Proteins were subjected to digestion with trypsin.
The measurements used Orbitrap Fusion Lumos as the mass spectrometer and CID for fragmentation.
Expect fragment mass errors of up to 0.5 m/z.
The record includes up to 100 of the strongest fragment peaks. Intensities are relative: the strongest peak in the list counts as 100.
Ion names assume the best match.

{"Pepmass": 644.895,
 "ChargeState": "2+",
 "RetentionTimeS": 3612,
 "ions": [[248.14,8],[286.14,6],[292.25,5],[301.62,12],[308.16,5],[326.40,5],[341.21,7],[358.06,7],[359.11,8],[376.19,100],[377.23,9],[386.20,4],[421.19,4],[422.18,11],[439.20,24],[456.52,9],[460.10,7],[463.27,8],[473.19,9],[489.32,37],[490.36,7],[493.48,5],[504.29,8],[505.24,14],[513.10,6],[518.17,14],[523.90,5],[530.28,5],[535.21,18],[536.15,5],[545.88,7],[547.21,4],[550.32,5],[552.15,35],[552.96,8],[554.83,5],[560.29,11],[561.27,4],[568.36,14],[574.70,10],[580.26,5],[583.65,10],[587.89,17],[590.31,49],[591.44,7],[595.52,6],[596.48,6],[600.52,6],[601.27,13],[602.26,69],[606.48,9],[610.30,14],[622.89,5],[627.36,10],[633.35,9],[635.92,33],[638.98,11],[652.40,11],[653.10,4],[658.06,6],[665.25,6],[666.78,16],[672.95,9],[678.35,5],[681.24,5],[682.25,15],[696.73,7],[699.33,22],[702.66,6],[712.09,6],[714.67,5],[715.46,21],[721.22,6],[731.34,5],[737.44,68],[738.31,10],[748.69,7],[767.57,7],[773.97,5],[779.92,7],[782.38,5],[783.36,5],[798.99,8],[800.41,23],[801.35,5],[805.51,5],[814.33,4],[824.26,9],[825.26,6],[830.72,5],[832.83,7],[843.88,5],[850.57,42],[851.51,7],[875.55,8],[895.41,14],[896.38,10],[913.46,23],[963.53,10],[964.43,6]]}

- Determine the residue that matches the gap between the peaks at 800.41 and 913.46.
  The step is 113.05; leucine or isoleucine (L/I) has residue mass 113.08 and matches it.

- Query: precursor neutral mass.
  The m/z less the proton mass (1.00728), all multiplied by 2, is 1287.775 Da.

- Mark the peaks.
  308.16 = b3-H2O | 376.19 = y1 | 377.23 = y1+i | 421.19 = b4-H2O | 422.18 = b4-NH3 | 439.20 = b4 | 489.32 = y2 | 490.36 = y2+i | 535.21 = b5-NH3 | 536.15 = b5-NH3+i | 552.15 = b5 | 552.96 = b5+i | 587.89 = y8²⁺ | 590.31 = y3 | 591.44 = y3+i | 635.92 = precursor-H2O²⁺ | 681.24 = b6-H2O | 682.25 = b6-NH3 | 699.33 = b6 | 737.44 = y4 | 738.31 = y4+i | 782.38 = b7-H2O | 783.36 = b7-NH3 | 800.41 = b7 | 801.35 = b7+i | 850.57 = y5 | 851.51 = y5+i | 895.41 = b8-H2O | 896.38 = b8-H2O+i | 913.46 = b8 | 963.53 = y6 | 964.43 = y6+i

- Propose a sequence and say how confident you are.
  NPNLLFTLK(+229.16) (99%)

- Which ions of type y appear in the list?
  y1, y2, y3, y4, y5, y6 and y8.

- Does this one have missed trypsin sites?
  None present.

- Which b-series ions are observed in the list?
  b4, b5, b6, b7 and b8.